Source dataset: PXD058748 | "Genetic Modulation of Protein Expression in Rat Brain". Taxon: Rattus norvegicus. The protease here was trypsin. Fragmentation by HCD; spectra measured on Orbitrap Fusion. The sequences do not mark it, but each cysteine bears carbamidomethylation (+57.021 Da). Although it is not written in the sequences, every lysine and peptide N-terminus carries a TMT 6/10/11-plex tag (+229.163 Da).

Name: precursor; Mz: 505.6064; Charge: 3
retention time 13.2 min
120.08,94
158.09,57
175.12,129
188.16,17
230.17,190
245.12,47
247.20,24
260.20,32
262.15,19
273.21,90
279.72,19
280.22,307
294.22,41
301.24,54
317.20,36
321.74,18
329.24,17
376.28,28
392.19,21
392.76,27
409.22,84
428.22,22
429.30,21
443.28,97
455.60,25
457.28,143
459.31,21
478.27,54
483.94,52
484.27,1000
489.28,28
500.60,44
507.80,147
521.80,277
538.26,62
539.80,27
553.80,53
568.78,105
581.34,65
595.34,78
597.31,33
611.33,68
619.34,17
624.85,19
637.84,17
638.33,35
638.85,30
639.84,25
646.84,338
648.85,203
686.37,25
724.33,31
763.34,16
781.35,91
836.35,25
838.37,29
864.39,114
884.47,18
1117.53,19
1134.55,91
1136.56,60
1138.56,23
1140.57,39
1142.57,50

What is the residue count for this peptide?
Length: 9 residues.

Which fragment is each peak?
120.08 Imm-F, 158.09 y1-NH3, 175.12 y1, 230.17 whole tag, 245.12 y2-NH3, 262.15 y2, 294.22 b1++, 392.19 y3-NH3, 409.22 y3, 484.27 p-CH4SO+++, 489.28 b5++, 538.26 y4, 553.80 b6++, 724.33 y6, 763.34 y7-H2O, 781.35 y7, 864.39 y8-CH4SO

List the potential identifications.
KM[+15.9949]GGEEFSR (prob. 0.99)